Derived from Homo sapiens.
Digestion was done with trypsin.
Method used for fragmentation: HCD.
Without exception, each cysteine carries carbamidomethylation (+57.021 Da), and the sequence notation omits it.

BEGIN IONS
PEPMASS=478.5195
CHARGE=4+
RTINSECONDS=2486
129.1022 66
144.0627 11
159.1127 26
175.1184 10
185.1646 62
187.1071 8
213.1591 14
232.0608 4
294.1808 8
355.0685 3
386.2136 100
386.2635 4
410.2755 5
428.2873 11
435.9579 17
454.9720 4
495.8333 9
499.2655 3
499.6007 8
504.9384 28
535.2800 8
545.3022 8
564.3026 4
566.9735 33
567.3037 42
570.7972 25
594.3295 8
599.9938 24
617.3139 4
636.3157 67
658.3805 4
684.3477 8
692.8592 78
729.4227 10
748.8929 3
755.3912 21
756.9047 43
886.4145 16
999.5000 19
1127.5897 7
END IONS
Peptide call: IVSVKLMAIQNGRDPNR [0.99]
Molecular formula: C81H143N27O24S; Precursor error: -1.6 ppm; Intensity explained: 70%; Protein: DEP domain-containing protein 7 (DEPDC7, Q96QD5); Residues: 429-445; Organism: Homo sapiens
Assigned peaks: y1 (175.1184); y3 (386.2136); y9++ (535.2800); y10++ (570.7972); y11++ (636.3157); y12++ (692.8592); y13++ (756.9047); y13+++ (504.9384); y15+++ (566.9735); y16+++ (599.9938); b2 (213.1591); y12-NH3++ (684.3477); a2 (185.1646); internal VS-CO (159.1127); internal VS (187.1071); internal SVKL (428.2873); y15+++ M+1 (567.3037)